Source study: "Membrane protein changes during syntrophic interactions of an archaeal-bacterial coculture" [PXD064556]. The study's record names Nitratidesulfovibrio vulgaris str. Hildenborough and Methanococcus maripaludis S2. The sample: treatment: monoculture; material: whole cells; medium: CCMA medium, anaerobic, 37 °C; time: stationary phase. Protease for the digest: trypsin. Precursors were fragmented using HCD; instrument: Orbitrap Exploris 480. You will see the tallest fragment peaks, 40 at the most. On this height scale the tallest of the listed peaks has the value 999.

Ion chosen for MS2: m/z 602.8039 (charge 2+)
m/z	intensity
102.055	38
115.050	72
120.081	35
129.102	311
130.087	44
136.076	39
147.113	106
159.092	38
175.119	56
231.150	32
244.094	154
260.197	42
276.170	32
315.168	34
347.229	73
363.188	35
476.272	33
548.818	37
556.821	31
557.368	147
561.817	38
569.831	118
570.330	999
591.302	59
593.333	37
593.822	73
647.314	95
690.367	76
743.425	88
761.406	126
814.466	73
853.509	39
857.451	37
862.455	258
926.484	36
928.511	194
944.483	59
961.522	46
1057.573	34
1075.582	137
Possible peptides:
1. GGEVTAVDLSEK - 90%
Modifications: none; Calculated mass: 1203.5983 Da; Intensity explained: 34%; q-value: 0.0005; Protein: Methyltransferase related protein (MMP1307, Q6LXP2); Protein positions: 229-240; Order taken from the database: S10-E11
Explained peaks: {"147.113": "y1 +K", "363.188": "y3 +SE", "476.272": "y4 +L", "591.302": "y5 +D", "690.367": "y6 +V", "761.406": "y7 +A", "862.455": "y8 +T", "961.522": "y9 +V", "115.050": "b2 +GG", "244.094": "b3 +E", "129.102": "y1-H2O", "130.087": "y1-NH3", "102.055": "Imm-E"}